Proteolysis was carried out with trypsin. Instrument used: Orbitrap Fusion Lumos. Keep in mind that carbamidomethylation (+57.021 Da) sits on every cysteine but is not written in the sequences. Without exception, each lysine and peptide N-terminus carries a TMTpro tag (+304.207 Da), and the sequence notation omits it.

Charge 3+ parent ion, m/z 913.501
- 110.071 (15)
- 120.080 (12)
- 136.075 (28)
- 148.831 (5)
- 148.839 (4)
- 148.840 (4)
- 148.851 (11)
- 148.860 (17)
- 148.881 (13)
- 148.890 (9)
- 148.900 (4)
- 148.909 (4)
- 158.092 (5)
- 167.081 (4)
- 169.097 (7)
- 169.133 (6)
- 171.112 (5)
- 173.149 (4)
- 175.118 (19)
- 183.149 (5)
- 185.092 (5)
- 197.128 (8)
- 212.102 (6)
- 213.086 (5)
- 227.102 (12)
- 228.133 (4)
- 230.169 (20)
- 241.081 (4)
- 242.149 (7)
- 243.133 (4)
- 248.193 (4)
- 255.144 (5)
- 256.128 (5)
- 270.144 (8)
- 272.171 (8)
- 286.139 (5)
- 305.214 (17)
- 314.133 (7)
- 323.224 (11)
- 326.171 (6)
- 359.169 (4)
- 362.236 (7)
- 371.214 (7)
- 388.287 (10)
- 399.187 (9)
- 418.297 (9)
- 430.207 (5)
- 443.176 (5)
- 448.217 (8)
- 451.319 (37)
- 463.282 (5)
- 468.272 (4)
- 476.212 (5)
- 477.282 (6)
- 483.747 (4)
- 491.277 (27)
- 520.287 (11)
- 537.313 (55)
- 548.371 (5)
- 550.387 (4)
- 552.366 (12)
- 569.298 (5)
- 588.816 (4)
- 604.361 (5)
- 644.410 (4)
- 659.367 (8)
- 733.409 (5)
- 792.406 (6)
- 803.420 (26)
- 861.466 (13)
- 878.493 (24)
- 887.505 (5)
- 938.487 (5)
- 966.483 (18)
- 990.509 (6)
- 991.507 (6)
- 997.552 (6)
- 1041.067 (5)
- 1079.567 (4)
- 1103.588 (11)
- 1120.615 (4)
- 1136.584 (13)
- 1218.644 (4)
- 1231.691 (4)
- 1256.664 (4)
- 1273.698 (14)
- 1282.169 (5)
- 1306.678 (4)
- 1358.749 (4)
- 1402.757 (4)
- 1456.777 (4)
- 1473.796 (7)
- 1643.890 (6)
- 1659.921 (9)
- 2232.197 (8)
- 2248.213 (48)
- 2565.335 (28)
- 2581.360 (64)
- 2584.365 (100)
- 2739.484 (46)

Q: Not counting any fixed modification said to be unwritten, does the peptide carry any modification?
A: Nope.

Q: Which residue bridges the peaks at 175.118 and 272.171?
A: gap=97.053; residue=proline (P); residue mass=97.053

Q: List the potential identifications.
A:
1. GEPASGYLGLAQGLLEGAGRPPAPR (99%)

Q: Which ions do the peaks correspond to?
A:
  136.075 imm Y
  158.092 y1-17
  175.118 y1
  242.149 int(GLA)
  255.144 y2-17
  256.128 int(PAS)
  272.171 y2
  305.214 whole tag
  362.236 b1
  463.282 a2
  476.212 int(PASGY)
  491.277 b2
  520.287 y5-17
  537.313 y5
  659.367 b4
  733.409 y7-17
  803.420 b6
  861.466 y9-17
  878.493 y9
  938.487 a7
  966.483 b7
  990.509 y10-17
  991.507 y10-17 iso1
  1079.567 b8
  1103.588 y11-17
  1120.615 y11
  1136.584 b9
  1273.698 y13-17
  1659.921 y17
  2248.213 y23

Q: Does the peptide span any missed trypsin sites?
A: No.